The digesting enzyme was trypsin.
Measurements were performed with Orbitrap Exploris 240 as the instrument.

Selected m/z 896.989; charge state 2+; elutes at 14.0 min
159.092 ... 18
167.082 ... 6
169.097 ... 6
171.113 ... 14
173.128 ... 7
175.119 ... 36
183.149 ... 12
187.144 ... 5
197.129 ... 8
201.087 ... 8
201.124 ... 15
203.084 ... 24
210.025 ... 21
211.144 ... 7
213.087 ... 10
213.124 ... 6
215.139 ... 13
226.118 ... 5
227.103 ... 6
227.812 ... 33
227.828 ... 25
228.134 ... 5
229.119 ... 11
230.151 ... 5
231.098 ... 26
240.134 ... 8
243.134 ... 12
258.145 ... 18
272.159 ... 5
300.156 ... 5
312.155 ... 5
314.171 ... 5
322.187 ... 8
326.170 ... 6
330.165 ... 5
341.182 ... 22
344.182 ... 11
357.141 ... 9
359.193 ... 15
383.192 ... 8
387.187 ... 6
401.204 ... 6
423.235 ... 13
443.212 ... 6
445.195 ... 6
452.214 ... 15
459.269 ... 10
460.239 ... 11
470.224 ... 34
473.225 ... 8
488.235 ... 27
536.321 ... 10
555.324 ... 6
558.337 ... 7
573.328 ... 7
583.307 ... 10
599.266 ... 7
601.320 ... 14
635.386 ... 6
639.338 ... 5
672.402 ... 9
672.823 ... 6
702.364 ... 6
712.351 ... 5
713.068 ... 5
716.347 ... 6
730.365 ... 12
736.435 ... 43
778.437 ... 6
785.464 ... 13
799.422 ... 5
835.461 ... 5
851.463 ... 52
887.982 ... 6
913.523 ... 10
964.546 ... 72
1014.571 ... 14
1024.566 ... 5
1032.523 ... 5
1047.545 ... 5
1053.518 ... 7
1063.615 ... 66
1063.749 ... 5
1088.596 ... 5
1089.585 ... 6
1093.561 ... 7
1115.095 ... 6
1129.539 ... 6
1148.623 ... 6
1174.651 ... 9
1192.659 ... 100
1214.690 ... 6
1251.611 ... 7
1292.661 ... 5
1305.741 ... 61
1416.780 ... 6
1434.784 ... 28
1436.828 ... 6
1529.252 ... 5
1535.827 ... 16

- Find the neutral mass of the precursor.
  That works out to 1791.963 Da: (m/z − 1.00728) × 2.

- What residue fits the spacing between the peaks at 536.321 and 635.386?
  The difference is 99.065, which corresponds to valine (V), residue mass 99.068.

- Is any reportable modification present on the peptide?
  Nope.

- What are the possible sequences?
  #1 SGITEIEVIDTVITFR [high, 99%]

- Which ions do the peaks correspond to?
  [(171.113, "int GI"), (173.128, "int TV-CO"), (175.119, "y1"), (187.144, "int IT-CO"), (197.129, "int IT-H2O"), (201.124, "int TV"), (213.087, "int TE-H2O"), (215.139, "int IT"), (229.119, "int EV"), (230.151, "a3"), (231.098, "int TE"), (240.134, "b3-H2O"), (243.134, "int EI"), (258.145, "b3"), (272.159, "int GIT"), (312.155, "int IDT-H2O"), (322.187, "y2"), (326.170, "int ITE-H2O"), (330.165, "int IDT"), (341.182, "b4-H2O"), (344.182, "int ITE"), (359.193, "b4"), (401.204, "int GITE"), (423.235, "y3"), (460.239, "a5"), (470.224, "b5-H2O"), (473.225, "int TEIE"), (488.235, "b5"), (536.321, "y4"), (573.328, "a6"), (583.307, "b6-H2O"), (601.320, "b6"), (635.386, "y5"), (702.364, "a7"), (712.351, "b7-H2O"), (730.365, "b7"), (736.435, "y6"), (851.463, "y7"), (887.982, "p-H2O^2"), (964.546, "y8"), (1063.615, "y9"), (1174.651, "y10-H2O"), (1192.659, "y10"), (1305.741, "y11"), (1416.780, "y12-H2O"), (1434.784, "y12"), (1535.827, "y13")]

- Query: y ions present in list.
  y1, y2, y3, y4, y5, y6, y7, y8, y9, y10, y11, y12 and y13.